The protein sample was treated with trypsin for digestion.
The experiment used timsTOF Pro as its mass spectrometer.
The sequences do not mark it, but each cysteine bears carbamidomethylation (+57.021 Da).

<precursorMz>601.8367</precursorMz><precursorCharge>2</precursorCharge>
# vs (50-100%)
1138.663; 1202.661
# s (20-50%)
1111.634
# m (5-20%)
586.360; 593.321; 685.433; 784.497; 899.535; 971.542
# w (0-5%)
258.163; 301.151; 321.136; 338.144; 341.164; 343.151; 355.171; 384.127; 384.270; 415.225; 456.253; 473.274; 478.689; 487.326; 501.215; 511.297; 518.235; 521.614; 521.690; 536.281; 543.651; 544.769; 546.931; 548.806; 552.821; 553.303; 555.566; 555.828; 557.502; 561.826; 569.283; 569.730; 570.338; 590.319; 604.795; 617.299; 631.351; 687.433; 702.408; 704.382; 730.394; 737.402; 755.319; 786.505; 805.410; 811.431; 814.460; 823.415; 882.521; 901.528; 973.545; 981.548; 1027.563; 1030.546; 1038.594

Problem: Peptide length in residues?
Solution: The peptide is 11 residues long.

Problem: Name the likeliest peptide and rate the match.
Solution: M(ox)RDVVIVAAGR (99%)

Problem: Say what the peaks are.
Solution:
| m/z | ion |
|---|---|
| 473.274 | y5 |
| 586.360 | y6 |
| 685.433 | y7 |
| 784.497 | y8 |
| 899.535 | y9 |
| 518.235 | b4 |
| 617.299 | b5 |
| 730.394 | b6 |
| 415.225 | b7^2+ |
| 971.542 | b9 |
| 456.253 | y5-NH3 |
| 882.521 | y9-NH3 |
| 1038.594 | y10-NH3 |
| 355.171 | b3-CH4SO |
| 501.215 | b4-NH3 |
| 553.303 | b5-CH4SO |
| 811.431 | b7-H2O |
| 593.321 | p-NH3^2+ |
| 1202.661 | p |

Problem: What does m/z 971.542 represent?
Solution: m/z 971.542 is b9: the first 9 residues (MRDVVIVAA), charge 1+.

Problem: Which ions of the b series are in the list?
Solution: b4, b5, b6, b7 and b9.

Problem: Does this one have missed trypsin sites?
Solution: 1, after R2.